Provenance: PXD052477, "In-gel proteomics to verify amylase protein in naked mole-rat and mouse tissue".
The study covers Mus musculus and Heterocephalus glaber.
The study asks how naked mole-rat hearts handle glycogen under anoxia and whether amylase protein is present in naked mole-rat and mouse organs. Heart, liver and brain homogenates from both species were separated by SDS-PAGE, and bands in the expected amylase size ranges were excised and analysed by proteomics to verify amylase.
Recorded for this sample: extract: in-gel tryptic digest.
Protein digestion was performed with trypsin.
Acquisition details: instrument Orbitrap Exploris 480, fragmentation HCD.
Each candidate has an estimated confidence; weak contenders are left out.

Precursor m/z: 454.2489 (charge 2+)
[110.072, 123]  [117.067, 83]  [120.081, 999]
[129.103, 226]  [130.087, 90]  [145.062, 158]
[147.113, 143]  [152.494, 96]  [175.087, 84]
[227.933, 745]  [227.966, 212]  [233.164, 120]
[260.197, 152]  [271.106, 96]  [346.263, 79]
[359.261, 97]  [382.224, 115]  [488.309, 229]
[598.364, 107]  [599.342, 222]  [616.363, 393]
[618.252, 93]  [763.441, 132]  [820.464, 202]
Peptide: SGFQEVLK
Match confidence: secure, 99%
Alternatives: n/a
Modified residues: none
Molecular formula: C41H66N10O13
Precursor error: +2.4 ppm
Backbone bonds with an ion: 7 of 7
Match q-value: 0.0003
Source protein: Peroxisome assembly protein 26 isoform X1 (Pex26, A0AAX6NVA0)
Taxon: Heterocephalus glaber
Peak identities:
y1: 147.113
y2: 260.197
y3: 359.261
y4: 488.309
y5: 616.363
y6: 763.441
y6++: 382.224
y7: 820.464
b2: 145.062
y1-H2O: 129.103
y1-NH3: 130.087
y5-H2O: 598.364
y5-NH3: 599.342
a2: 117.067
imm. F: 120.081